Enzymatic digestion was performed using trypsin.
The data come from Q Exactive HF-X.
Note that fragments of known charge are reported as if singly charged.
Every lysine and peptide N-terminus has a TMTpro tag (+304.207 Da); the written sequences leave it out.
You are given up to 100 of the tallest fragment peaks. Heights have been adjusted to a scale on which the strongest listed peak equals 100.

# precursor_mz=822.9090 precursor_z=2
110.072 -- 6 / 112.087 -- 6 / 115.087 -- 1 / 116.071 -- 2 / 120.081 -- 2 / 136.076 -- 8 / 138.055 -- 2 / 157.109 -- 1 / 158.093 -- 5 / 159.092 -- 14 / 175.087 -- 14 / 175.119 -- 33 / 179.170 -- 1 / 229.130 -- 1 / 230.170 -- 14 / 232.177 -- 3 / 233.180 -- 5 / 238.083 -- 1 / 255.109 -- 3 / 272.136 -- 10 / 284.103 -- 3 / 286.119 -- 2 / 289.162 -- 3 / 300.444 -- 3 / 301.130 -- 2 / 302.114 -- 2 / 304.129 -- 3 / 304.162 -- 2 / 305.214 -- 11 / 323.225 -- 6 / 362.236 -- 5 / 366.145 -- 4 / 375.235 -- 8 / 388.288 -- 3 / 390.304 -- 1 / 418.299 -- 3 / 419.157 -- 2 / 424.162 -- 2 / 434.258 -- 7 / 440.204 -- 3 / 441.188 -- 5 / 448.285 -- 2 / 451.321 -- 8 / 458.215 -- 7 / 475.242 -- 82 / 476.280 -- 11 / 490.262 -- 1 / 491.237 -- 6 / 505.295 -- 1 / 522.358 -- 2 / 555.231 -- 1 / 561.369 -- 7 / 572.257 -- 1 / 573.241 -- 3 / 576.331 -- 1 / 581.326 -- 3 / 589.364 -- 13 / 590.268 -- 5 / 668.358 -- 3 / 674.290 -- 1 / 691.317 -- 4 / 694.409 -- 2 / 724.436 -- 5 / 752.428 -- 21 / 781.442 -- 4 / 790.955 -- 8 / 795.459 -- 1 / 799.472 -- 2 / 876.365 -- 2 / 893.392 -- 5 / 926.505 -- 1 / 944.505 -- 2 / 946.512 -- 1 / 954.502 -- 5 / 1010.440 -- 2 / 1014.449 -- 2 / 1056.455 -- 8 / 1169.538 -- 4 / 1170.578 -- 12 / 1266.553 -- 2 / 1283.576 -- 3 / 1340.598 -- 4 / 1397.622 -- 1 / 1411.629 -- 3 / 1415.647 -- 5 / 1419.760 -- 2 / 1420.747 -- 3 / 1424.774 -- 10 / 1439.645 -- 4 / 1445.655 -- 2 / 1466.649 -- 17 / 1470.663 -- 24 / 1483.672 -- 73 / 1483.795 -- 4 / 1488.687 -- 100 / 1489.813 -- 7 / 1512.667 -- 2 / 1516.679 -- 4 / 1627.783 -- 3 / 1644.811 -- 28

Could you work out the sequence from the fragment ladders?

Taking the precursor at m/z 822.9090 with its charge of 2+, we get a neutral mass of 1643.803 Da.

From a start of water plus a proton (19.018), the y ions read from the C-terminal end:
y1 175.119: +156.101 = R
y2 289.162: +114.043 = N
y3 475.242: +186.080 = W
y4 590.268: +115.026 = D
y5 691.317: +101.049 = T
y(n) 893.392: +202.075 = tentatively A + M, or C + V, or D + S, order unknown
y(n) 1056.455: +163.063 = Y
y(n) 1169.538: +113.083 = L/I
y(n) 1283.576: +114.038 = N
The last y ion falls 361.23 short of MH+, which corresponds to G with the terminal +304.21

Start at 1.007 (a proton) and follow the b series from the N-terminus:
b1 362.236: +361.229 = G with the terminal +304.21
b2 476.280: +114.044 = N
b3 589.364: +113.084 = L/I
b4 752.428: +163.064 = Y
b(n) 954.502: +202.074 = tentatively A + M, or C + V, or D + S, order unknown
b(n) 1170.578: +216.076 = tentatively C + L/I, or D + T, or E + S, order unknown
Beyond the last b ion, up to the whole peptide (MH+, less water): 456.22 = a gap, left open

Together the steps give GNLY(202.074 Da)TDWNR, with each open stretch written as its mass. I and L are not distinguished.

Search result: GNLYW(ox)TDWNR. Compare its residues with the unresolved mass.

202.074 = W(ox) (calculated 202.074)
Total: 1643.802 Da calculated, 1643.803 Da from the precursor.

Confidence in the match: highly likely, 90%
Matched peaks: Imm-R-NH3 (112.087) | Imm-Y (136.076) | y1-H2O (157.109) | y1-NH3 (158.093) | Imm-W (159.092) | y1 (175.119) | y2-NH3 (272.136) | y2 (289.162) | cleaved tag (305.214) | b1 (362.236) | int(W(ox)TD) (419.157) | a2 (448.285) | y3-NH3 (458.215) | y3 (475.242) | b2 (476.280) | a3 (561.369) | y4-H2O (572.257) | y4-NH3 (573.241) | b3 (589.364) | y4 (590.268) | y5-NH3 (674.290) | y5 (691.317) | a4 (724.436) | b4 (752.428) | y6-NH3 (876.365) | y6 (893.392) | a5 (926.505) | b5 (954.502) | y7 (1056.455) | y8 (1169.538) | b7 (1170.578) | y9-NH3 (1266.553) | y9 (1283.576) | prec (1644.811)